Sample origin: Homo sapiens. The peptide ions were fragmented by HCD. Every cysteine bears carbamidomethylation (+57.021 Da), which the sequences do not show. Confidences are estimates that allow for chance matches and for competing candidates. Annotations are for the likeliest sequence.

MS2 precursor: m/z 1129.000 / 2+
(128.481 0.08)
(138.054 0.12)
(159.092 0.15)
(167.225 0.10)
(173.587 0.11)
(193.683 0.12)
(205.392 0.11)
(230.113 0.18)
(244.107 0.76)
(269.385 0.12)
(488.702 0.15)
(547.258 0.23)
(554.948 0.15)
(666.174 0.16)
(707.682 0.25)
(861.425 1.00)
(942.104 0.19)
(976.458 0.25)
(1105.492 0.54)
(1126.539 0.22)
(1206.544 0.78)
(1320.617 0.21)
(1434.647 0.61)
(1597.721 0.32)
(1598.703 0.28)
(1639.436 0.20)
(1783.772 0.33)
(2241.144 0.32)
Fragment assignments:
159.092	imm W
230.113	internal-TQ
244.107	b2
547.258	y5
861.425	y8
976.458	y9
1105.492	y10
1206.544	y11
1434.647	y13
1597.721	y14
1783.772	y15
Candidate: GWTQWYDLTEDGTRPQAMT at M+1 [uncertain, 60%] / GWTQ[+0.9840]WYDLTEDGTRPQAMT [outside chance, 30%]
Deamidation and a 13C precursor both add about 1 Da.
Protein: Extended synaptotagmin-2 (ESYT2, A0FGR8)
Species: Homo sapiens
Precursor neutral mass: 2255.985 Da (M+1 peak)